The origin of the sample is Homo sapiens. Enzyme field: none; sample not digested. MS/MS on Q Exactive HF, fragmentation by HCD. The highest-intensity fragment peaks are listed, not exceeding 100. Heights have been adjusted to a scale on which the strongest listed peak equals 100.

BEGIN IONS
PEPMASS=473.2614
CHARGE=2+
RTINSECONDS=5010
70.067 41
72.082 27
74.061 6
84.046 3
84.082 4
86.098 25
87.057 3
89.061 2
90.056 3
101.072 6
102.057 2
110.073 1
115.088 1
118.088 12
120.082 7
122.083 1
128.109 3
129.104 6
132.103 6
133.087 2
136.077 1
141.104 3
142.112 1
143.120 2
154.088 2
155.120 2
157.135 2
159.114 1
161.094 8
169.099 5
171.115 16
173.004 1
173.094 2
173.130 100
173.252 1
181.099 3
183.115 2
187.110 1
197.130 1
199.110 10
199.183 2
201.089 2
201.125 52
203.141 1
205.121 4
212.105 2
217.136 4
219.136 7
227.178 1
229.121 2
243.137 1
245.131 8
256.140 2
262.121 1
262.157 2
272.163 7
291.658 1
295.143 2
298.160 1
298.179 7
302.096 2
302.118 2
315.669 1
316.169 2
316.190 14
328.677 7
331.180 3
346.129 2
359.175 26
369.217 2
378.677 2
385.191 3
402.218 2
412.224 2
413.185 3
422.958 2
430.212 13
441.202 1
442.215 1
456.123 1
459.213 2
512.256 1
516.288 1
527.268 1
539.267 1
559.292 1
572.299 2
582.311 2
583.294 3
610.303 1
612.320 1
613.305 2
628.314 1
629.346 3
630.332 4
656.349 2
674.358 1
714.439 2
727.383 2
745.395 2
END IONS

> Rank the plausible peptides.
TVAPFNPTV
Assignment confidence: high, 99%

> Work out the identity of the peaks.
y(1) at 118.088, y(2) at 219.136, y(3) at 316.190, y(6) at 674.358, y(7) at 745.395, b(2) at 201.125, b(3) at 272.163, b(4) at 369.217, b(5) at 516.288, b(6) at 630.332, b(7) at 727.383, y(3)-H2O at 298.179, y(4)-H2O at 412.224, y(5)-H2O at 559.292, y(6)-H2O at 656.349, b(2)-H2O at 183.115, b(6)-H2O at 612.320, b(6)-NH3 at 613.305, a(1) at 74.061, a(2) at 173.130, internal AP-CO at 141.104, internal VA-CO at 143.120, internal AP at 169.099, internal VA at 171.115, internal PT-H2O at 181.099, internal PT at 199.110, internal NP at 212.105, internal PF-CO at 217.136, internal PF at 245.131, internal FN at 262.121, internal APF at 316.169, internal PFN at 359.175, internal APFN at 430.212, Imm-P at 70.067, Imm-V at 72.082, Imm-N at 87.057, Imm-F at 120.082

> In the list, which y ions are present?
y1, y2, y3, y6 and y7.

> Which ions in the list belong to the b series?
b2, b3, b4, b5, b6 and b7.